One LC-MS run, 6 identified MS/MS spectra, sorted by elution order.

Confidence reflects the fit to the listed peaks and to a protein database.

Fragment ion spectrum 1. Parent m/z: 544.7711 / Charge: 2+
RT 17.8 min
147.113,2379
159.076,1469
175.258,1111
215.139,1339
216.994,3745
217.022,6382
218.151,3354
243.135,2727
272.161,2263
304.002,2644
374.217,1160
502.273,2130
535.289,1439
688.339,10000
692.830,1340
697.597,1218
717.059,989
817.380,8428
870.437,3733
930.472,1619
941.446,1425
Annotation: 374.217 [y3 +AQR] | 502.273 [y4 +Q] | 688.339 [y6 +GE] | 817.380 [y7 +E] | 930.472 [y8 +I] | 159.076 [b2 +SA] | 272.161 [b3 +I] | 215.139 [internal IE-CO] | 243.135 [internal IE]
Peptide call: SAIEGEQAQR
Confidence: 0.99
Close rivals: none close
Chemical formula: C43H73N15O18
Precursor mass error: +1.7 ppm
Cleavages seen: 5 of 9

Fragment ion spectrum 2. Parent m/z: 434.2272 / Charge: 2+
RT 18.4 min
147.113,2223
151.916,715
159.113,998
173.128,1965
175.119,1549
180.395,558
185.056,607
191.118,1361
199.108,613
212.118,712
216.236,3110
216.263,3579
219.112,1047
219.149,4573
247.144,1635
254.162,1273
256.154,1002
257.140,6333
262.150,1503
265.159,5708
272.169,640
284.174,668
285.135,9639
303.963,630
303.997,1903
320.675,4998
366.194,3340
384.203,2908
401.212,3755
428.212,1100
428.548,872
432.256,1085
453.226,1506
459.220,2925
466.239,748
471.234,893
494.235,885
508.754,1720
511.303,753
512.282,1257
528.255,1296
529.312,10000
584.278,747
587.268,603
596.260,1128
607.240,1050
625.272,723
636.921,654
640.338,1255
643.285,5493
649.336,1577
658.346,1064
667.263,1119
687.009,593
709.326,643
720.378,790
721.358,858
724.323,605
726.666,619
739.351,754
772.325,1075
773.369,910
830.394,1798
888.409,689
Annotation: 147.113 [y1 +K] | 284.174 [y2 +H] | 649.336 [y5 +DHL] | 720.378 [y6 +A] | 219.112 [b2 +FA] | 584.278 [b5 +DHL] | 191.118 [a2]
Peptide call: FADHLHK
Confidence: 0.90
Close rivals: none close
Chemical formula: C40H58N12O10
Precursor mass error: -0.0 ppm
Cleavages seen: 4 of 6
Likely co-fragmented peptide: HFVSGDEPREK, charge 3, m/z 434.21; its peaks: 285.135 [b2] | 384.203 [b3] | 432.256 [y3] | 471.234 [b4] | 528.255 [b5] | 529.312 [y4] | 643.285 [b6] | 658.346 [y5] | 772.325 [b7] | 830.394 [y7]

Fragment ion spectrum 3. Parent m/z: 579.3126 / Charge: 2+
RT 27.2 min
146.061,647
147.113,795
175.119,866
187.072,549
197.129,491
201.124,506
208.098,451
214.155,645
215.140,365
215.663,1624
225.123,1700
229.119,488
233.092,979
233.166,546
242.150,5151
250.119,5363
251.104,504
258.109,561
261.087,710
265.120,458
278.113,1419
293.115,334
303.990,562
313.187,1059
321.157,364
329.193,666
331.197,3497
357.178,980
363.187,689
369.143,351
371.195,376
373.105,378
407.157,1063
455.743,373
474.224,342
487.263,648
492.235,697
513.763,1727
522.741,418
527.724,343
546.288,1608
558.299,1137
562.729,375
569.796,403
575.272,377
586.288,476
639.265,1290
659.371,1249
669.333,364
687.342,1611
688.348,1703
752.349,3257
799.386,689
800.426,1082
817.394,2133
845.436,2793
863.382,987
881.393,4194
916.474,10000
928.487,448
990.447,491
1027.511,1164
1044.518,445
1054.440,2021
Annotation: 147.113 [y1 +K] | 331.197 [y3 +PS] | 546.288 [y5 +SQ] | 659.371 [y6 +I] | 845.436 [y8 +GE] | 916.474 [y9 +A] | 242.150 [b2 +IQ] | 313.187 [b3 +A] | 1027.511 [y10-NH3] | 513.763 [y10-H2O(2+)] | 225.123 [b2-NH3] | 214.155 [a2] | 258.109 [internal AGE] | 371.195 [internal AGEI]
Peptide call: IQAGEISQPSK
Confidence: 0.99
Close rivals: none close
Chemical formula: C49H84N14O18
Precursor mass error: +1.6 ppm
Cleavages seen: 6 of 10

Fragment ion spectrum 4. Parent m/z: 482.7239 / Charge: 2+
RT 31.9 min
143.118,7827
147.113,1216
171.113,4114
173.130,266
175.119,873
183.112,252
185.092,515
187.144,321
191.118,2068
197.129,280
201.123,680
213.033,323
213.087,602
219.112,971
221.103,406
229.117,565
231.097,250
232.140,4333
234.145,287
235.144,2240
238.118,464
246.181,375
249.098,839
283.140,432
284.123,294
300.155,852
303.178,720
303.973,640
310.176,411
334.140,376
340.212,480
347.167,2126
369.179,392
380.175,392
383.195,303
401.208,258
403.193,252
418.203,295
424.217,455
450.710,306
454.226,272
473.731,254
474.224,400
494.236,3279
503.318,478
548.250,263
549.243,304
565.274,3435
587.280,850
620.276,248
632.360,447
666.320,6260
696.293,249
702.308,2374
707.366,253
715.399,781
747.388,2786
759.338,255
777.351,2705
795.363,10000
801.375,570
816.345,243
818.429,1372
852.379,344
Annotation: 147.113 [y1 +K] | 310.176 [y2 +Y] | 424.217 [y4 +GG] | 587.280 [y5 +Y] | 702.308 [y6 +D] | 801.375 [y7 +V] | 235.144 [a2]
Peptide call: YVDYGGYK
Confidence: 0.90
Close rivals: none close
Chemical formula: C46H61N9O14
Precursor mass error: -0.6 ppm
Cleavages seen: 6 of 7
Likely co-fragmented peptide: FADEGTVVK, charge 2, m/z 483.25; its peaks: 219.112 [b2] | 246.181 [y2] | 334.140 [b3] | 503.318 [y5] | 632.360 [y6] | 747.388 [y7]

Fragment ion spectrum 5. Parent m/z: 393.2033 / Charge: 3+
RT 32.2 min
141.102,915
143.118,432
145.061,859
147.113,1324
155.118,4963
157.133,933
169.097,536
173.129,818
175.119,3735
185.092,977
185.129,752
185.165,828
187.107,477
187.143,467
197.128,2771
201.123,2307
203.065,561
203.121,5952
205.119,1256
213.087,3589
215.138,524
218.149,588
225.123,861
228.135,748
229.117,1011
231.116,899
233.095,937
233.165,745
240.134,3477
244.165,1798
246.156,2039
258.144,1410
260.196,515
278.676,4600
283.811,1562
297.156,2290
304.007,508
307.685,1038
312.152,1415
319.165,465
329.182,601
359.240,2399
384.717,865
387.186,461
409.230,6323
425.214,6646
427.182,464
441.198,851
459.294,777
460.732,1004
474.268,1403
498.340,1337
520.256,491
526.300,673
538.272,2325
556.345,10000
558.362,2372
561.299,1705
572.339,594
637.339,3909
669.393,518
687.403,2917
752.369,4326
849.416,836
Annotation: 175.119 [y1 +R] | 409.230 [y3 +PH] | 205.119 [y3(2+)] | 538.272 [y4 +E] | 637.339 [y5 +V] | 752.369 [y6 +D] | 849.416 [y7 +P] | 425.214 [y7(2+)] | 460.732 [y8(2+) +A] | 145.061 [b2 +GS] | 258.144 [b3 +L] | 329.182 [b4 +A] | 520.256 [y4-H2O] | 240.134 [b3-H2O] | 441.198 [internal PDVE]
Peptide call: GSLAPDVEPHR
Confidence: 0.99
Close rivals: none close
Chemical formula: C50H80N16O17
Precursor mass error: -0.6 ppm
Cleavages seen: 8 of 10

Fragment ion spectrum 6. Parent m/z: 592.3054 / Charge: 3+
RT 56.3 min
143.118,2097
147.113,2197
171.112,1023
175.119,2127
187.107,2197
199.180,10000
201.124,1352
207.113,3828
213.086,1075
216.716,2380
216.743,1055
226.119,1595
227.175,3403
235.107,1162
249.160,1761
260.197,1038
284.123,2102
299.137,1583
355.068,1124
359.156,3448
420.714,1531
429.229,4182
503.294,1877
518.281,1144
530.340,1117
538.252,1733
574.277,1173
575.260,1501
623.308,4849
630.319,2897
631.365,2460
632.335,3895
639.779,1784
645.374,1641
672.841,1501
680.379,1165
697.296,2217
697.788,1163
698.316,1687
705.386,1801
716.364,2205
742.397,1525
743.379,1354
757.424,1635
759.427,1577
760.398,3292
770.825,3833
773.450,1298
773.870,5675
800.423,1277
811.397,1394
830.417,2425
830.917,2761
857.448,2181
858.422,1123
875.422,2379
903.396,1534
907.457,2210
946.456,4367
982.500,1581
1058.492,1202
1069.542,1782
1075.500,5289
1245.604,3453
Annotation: 147.113 [y1 +K] | 260.197 [y2 +L] | 518.281 [y4 +EE] | 631.365 [y5 +L] | 759.427 [y6 +Q] | 903.396 [b7] | 742.397 [y6-NH3]
Peptide call: NM(ox)IREQDLQLEELK
Confidence: 0.90
Close rivals: none close
Chemical formula: C74H127N21O27S
Precursor mass error: +0.7 ppm
Cleavages seen: 6 of 13

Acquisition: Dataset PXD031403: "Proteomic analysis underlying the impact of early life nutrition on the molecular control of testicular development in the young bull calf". This sample is of Bos taurus origin. Recorded for this sample: material: testes parenchyma. Proteins were proteolysed with trypsin. Instrument: Q Exactive, HCD.